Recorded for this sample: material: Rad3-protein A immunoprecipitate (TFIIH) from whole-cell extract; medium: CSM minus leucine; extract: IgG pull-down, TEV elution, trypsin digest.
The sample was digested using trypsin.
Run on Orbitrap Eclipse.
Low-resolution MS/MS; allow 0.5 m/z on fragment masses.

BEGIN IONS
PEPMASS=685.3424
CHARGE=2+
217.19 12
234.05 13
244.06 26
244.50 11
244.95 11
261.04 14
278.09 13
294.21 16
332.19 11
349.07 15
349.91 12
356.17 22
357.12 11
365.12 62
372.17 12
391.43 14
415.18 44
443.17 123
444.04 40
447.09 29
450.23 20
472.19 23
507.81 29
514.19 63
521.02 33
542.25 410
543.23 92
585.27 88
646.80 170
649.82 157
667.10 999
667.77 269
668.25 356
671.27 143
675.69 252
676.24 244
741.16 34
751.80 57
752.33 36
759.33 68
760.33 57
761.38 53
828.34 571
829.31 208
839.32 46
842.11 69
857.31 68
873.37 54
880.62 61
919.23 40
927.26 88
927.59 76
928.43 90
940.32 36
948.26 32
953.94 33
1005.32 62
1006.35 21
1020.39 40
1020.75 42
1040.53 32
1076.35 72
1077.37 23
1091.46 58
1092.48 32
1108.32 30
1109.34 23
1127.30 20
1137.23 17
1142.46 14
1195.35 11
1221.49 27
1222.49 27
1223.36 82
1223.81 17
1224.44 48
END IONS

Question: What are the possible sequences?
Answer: (pyro)-QAFLVDQGYAFK, probability 99%

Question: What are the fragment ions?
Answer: 365.12 [y3]; 415.18 [a4]; 443.17 [b4]; 444.04 [b4 isotope]; 514.19 [a5]; 542.25 [b5]; 543.23 [b5 isotope]; 585.27 [y5]; 676.24 [p-H2O++]; 828.34 [y7]; 829.31 [y7 isotope]; 927.26 [y8]; 1005.32 [b9]; 1006.35 [b9 isotope]; 1040.53 [y9]; 1076.35 [b10]; 1077.37 [b10 isotope]; 1223.36 [b11]

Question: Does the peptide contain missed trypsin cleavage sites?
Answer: None were missed.

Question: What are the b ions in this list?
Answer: b4, b5, b9, b10 and b11.

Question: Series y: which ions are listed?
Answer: y3, y5, y7, y8 and y9.

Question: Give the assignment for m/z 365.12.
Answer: m/z 365.12 is assigned as y3, that is, the last 3 residues (AFK), charge 1+.